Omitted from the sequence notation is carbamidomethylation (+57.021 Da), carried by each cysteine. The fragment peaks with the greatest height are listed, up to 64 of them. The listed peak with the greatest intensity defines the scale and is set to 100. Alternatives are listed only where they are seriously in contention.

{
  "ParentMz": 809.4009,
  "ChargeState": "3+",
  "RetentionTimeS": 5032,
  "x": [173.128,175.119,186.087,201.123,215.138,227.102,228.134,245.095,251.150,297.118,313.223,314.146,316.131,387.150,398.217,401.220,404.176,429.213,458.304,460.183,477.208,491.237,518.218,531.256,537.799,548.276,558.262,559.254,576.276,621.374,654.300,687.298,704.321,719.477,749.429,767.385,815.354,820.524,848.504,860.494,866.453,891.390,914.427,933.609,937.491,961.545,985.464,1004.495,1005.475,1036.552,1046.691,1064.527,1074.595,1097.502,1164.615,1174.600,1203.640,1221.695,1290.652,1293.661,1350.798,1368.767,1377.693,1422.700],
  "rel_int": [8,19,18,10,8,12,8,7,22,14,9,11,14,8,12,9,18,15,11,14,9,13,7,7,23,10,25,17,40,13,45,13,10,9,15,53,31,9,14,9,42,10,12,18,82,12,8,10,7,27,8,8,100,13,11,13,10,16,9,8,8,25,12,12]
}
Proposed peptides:
#1 QGQYVPM(ox)AIEEQVAVIYCGVR	0.99
PTMs: oxidation on M7; Molecular formula: C106H168N28O33S2; Matched intensity: 48%; Cleavages seen: 14 of 20; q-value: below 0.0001; Protein: ATP synthase subunit alpha (100118763, A0A7M6UW39); Organism: Nasonia vitripennis
Identified fragments:
937.491: y8
767.385: y6
654.300: y5
866.453: y7
576.276: b5
1036.552: y9
558.262: b5-H2O
175.119: y1
186.087: b2
559.254: b5-NH3
429.213: int(PM(ox)AI)
460.183: b4-NH3
297.118: b3-NH3
316.131: int(PM(ox)A)
687.298: int(PM(ox)AIEE)
491.237: y4
1422.700: y12
314.146: b3
1164.615: y10
477.208: b4
387.150: int(EEQ)
228.134: int(QV)
1293.661: y11
245.095: int(PM(ox))
Apparently also in the isolation window: KLAPPLVTLLSSEPEVQYVALR, 3+, precursor 808.47. Ions: b3 313.223, y4 458.304, y5 621.374, b7 719.477, y6 749.429, b8 820.524, b9 933.609, b10 1046.691, y9 1074.595, y10 1203.640, y12 1377.693

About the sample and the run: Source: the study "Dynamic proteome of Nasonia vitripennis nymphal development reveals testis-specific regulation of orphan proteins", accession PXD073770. organism=Nasonia vitripennis. Enzymatic digestion was performed using trypsin. Source instrument: Q Exactive HF.